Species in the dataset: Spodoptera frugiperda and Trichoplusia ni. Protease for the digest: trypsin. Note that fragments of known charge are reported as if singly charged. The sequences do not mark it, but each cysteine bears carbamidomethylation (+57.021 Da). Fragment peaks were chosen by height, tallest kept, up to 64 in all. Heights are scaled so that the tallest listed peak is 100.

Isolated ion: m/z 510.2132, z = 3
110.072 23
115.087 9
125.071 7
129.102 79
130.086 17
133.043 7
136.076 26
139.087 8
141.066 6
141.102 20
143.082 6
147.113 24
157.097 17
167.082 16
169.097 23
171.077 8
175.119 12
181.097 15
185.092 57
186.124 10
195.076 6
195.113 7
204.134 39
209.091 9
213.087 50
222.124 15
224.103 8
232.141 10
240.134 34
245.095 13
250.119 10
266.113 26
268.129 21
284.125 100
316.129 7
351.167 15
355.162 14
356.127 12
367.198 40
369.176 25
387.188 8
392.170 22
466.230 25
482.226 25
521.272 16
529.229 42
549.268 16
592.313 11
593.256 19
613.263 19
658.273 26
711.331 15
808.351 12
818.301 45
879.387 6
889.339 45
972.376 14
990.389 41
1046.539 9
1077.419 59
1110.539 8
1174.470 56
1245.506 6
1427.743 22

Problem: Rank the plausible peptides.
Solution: DPAAPSTACEHCGR [99%]

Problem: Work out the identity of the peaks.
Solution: 284.125 (b3); 1077.419 (y9); 185.092 (a2); 1174.470 (y10); 213.087 (b2); 818.301 (y6); 889.339 (y7); 529.229 (y4); 990.389 (y8); 240.134 (internal PAA); 266.113 (b3-H2O); 658.273 (y5); 169.097 (internal PA); 110.072 (H immonium); 392.170 (y3); 141.102 (internal PA-CO); 711.331 (b8); 355.162 (b4); 972.376 (y8-H2O); 175.119 (y1); 232.141 (y2); 115.087 (internal AA-CO); 133.043 (C(cam) immonium); 1245.506 (y11); 143.082 (internal AA); 195.076 (b2-H2O)

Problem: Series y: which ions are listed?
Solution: y1, y2, y3, y4, y5, y6, y7, y8, y9, y10 and y11.

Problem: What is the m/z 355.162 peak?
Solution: Peak at m/z 355.162, assigned b4: the first 4 residues (DPAA), charge 1+.

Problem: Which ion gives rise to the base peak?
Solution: m/z 284.125, ion b3, the first 3 residues (DPA), charge 1+.

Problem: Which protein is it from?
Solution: Flt3-interacting zinc finger protein 1 (LOC118274734, A0A9R0EP91, Spodoptera frugiperda), residues 312 to 325; number of other genes with the same peptide: 1.